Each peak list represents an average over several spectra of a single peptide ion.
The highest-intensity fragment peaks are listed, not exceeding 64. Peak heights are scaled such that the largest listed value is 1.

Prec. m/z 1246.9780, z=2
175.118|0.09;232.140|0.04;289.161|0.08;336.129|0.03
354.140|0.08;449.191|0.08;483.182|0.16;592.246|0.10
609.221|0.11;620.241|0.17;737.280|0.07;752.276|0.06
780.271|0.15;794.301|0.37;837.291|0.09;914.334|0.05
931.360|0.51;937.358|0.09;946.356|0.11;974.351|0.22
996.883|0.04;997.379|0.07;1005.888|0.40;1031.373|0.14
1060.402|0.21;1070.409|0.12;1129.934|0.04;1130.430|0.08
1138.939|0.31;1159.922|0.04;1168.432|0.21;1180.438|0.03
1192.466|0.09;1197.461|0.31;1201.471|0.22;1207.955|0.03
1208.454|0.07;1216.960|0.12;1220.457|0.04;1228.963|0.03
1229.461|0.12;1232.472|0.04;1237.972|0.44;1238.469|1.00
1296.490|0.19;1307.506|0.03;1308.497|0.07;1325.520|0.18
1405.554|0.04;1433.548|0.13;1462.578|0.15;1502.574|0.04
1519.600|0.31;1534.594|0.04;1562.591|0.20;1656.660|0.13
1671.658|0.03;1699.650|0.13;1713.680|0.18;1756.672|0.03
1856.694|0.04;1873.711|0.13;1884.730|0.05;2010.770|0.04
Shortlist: {"SEHEHC[Carbamidomethyl]GHGHQHEHGQC[Carbamidomethyl]C[Carbamidomethyl]GGR": "high, 99%"}
Modifications: carbamidomethylation on C6, carbamidomethylation on C17 and carbamidomethylation on C18
Elemental formula: C95H137N41O34S3
Explained intensity: 91%
Stretches of unproven order: S1-E2
Interpreted peaks: 175.118 y1 | 232.140 y2 | 289.161 y3 | 336.129 b3-H2O | 354.140 b3 | 449.191 y4 | 483.182 b4 | 592.246 a5 | 609.221 y5 | 620.241 b5 | 737.280 y6 | 752.276 a6 | 780.271 b6 | 794.301 y7 | 837.291 b7 | 914.334 y8-NH3 | 931.360 y8 | 937.358 y16++ | 946.356 a8 | 974.351 b8 | 996.883 y17-H2O++ | 997.379 y17-NH3++ | 1005.888 y17++ | 1031.373 b9 | 1060.402 y9 | 1070.409 y18++ | 1129.934 y19-H2O++ | 1130.430 y19-NH3++ | 1138.939 y19++ | 1159.922 b20++ | 1168.432 b10 | 1180.438 y10-NH3 | 1197.461 y10 | 1237.972 prec-H2O++ | 1238.469 prec-NH3++ | 1296.490 b11 | 1307.506 y11-H2O | 1308.497 y11-NH3 | 1325.520 y11 | 1405.554 a12 | 1433.548 b12 | 1462.578 y12 | 1502.574 y13-NH3 | 1519.600 y13 | 1534.594 a13 | 1562.591 b13 | 1656.660 y14 | 1671.658 a14 | 1699.650 b14 | 1713.680 y15 | 1756.672 b15 | 1856.694 y16-NH3 | 1873.711 y16 | 1884.730 b16 | 2010.770 y17

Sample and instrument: Sample organism: Escherichia coli. Which fragmentation method? HCD.